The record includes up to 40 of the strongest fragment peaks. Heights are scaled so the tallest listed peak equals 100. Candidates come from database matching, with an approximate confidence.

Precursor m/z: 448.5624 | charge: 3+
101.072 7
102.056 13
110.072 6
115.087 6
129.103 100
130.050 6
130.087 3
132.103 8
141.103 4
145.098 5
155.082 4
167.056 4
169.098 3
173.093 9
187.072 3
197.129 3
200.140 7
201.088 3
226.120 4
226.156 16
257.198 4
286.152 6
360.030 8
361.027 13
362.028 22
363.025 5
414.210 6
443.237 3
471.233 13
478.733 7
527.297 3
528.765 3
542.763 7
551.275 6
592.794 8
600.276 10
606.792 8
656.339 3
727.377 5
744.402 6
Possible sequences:
1. REQGEAERQQL: confident, 99%
Chemical formula: C53H90N20O21; Intensity explained: 29%; Backbone bonds with an ion: 7 of 10; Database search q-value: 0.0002; Source protein: Coiled-coil alpha-helical rod protein 1 (CCHCR1, Q8TD31)
Annotated peaks: 132.103 is y1, 744.402 is y6, 286.152 is b2, 414.210 is b3, 471.233 is b4, 600.276 is b5, 478.733 is b8²⁺, 542.763 is b9²⁺, 606.792 is b10²⁺, 527.297 is y4-NH3, 656.339 is y5-NH3, 727.377 is y6-NH3, 443.237 is a4, 101.072 is imm(Q), 102.056 is imm(E)

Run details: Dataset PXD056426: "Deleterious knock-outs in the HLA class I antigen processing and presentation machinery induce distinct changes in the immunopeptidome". The sample is from Homo sapiens. Recorded for this sample: strain: HAP1; material: cultured cells; extract: HLA class I immunopeptides (W6/32 immunoprecipitation). Digestion protocol: none (no protease). The peptide ions were fragmented by HCD; the mass spectrometer was Q Exactive HF.